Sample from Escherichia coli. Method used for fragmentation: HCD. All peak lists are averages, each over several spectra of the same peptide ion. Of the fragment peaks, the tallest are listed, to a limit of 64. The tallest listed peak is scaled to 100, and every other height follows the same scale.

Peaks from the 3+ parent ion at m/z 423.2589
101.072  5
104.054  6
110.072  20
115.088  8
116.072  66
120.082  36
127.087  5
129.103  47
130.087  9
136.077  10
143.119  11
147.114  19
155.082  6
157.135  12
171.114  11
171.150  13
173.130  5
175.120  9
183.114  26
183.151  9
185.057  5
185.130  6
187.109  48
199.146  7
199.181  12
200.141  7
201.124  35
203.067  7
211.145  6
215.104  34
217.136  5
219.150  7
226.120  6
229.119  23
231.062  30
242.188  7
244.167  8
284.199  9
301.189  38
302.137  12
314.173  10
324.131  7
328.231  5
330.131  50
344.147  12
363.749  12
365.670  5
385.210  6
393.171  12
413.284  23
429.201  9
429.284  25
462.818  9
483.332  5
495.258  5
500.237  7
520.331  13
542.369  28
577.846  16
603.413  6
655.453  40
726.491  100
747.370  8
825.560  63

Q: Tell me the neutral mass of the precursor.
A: 1266.755 Da, calculated as (m/z − 1.00728) × 3.

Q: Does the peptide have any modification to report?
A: Nope.

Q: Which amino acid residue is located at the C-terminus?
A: The residue is lysine (K).

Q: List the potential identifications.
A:
1. LDDVVALIKGPK, high

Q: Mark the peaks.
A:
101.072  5 n/a
104.054  6 n/a
110.072  20 n/a
115.088  8 n/a
116.072  66 n/a
120.082  36 n/a
127.087  5 int(GP-CO)
129.103  47 y1-H2O
130.087  9 y1-NH3
136.077  10 n/a
143.119  11 int(VA-CO)
147.114  19 y1
155.082  6 int(GP)
157.135  12 int(AL-CO)
171.114  11 int(VA)
171.150  13 int(VV-CO)
173.130  5 n/a
175.120  9 n/a
183.114  26 n/a
183.151  9 n/a
185.057  5 n/a
185.130  6 int(AL)
187.109  48 int(DV-CO)
199.146  7 int(VV)
199.181  12 n/a
200.141  7 n/a
201.124  35 a2
203.067  7 int(DD-CO)
211.145  6 n/a
215.104  34 int(DV)
217.136  5 n/a
219.150  7 n/a
226.120  6 n/a
229.119  23 b2
231.062  30 int(DD)
242.188  7 int(IK)
244.167  8 y2
284.199  9 int(VAL)
301.189  38 y3
302.137  12 n/a
314.173  10 int(DVV)
324.131  7 n/a
328.231  5 y6++
330.131  50 int(DDV)
344.147  12 b3
363.749  12 y7++
365.670  5 n/a
385.210  6 int(DVVA)
393.171  12 n/a
413.284  23 y8++
429.201  9 int(DDVV)
429.284  25 y4
462.818  9 y9++
483.332  5 n/a
495.258  5 n/a
500.237  7 n/a
520.331  13 y10++
542.369  28 y5
577.846  16 y11++
603.413  6 n/a
655.453  40 y6
726.491  100 y7
747.370  8 n/a
825.560  63 y8

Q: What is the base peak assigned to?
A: m/z 726.491 is due to y7, that is, the last 7 residues (ALIKGPK), charge 1+.

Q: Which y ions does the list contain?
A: y1, y2, y3, y4, y5, y6, y7, y8, y9, y10 and y11.

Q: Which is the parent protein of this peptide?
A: Tail-specific protease (prc, P23865), residues 300 to 311.

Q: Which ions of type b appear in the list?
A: b2 and b3.